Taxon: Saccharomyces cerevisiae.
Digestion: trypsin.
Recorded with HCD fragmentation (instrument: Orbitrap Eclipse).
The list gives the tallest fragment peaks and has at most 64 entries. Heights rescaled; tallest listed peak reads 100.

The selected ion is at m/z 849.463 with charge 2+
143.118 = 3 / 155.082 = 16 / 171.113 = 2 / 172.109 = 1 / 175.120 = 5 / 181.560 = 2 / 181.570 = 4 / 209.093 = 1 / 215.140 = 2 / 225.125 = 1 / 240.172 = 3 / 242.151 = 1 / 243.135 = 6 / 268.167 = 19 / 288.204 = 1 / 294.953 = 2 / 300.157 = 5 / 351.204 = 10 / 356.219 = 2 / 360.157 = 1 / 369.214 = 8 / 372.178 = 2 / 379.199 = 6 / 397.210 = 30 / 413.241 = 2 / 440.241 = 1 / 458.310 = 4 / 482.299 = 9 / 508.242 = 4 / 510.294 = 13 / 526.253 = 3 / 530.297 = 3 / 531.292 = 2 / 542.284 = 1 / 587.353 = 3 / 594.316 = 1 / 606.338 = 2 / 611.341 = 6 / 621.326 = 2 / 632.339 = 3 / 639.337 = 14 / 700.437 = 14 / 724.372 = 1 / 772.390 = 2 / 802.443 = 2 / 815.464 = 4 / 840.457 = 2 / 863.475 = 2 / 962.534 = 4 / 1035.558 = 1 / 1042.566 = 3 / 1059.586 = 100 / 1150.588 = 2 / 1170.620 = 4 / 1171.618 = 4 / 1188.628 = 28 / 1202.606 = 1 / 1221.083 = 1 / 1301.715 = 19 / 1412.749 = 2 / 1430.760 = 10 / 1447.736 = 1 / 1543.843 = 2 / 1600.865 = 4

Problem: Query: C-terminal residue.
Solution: Arginine, i.e. R.

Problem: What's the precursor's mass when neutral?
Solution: It comes to 1696.911 Da, via (m/z − 1.00728) × 2.

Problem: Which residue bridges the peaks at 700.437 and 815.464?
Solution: The match is aspartate (D): gap 115.027, residue mass 115.027.

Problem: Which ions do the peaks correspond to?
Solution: [(1059.586, "y8"), (397.210, "b4"), (1188.628, "y9"), (268.167, "b3"), (1301.715, "y10"), (155.082, "b2"), (639.337, "b6"), (700.437, "y5"), (510.294, "b5"), (1430.760, "y11"), (482.299, "a5"), (369.214, "a4"), (611.341, "a6"), (379.199, "b4-H2O"), (243.135, "internal LE"), (300.157, "internal EK(ac)"), (175.120, "y1"), (1600.865, "y13"), (815.464, "y6"), (962.534, "y7"), (1171.618, "y9-H2O 13C"), (1170.620, "y9-H2O"), (458.310, "y3"), (240.172, "a3"), (587.353, "y4"), (143.118, "imm K(ac)"), (1042.566, "y8-NH3"), (530.297, "y8²⁺"), (413.241, "internal LEK(ac)"), (1412.749, "y11-H2O"), (171.113, "internal GL"), (215.140, "internal LE-CO"), (1543.843, "y12"), (621.326, "b6-H2O"), (356.219, "internal LEL"), (372.178, "internal ELE"), (772.390, "internal PFDLEK(ac)"), (840.457, "prec-H2O²⁺"), (288.204, "y2"), (360.157, "internal PFD"), (225.125, "internal LE-H2O")]

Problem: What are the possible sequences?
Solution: PGLELEPFDLEK(ac)IR [almost certain]

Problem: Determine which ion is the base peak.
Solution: The peak at m/z 1059.586 comes from y8, that is, the last 8 residues (PFDLEKIR), charge 1+.

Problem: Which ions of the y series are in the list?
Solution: y1, y2, y3, y4, y5, y6, y7, y8, y9, y10, y11, y12 and y13.

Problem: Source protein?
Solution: Pyruvate carboxylase 1 (PYC1, P11154), residues 969 to 982; number of other genes with the same peptide: 1.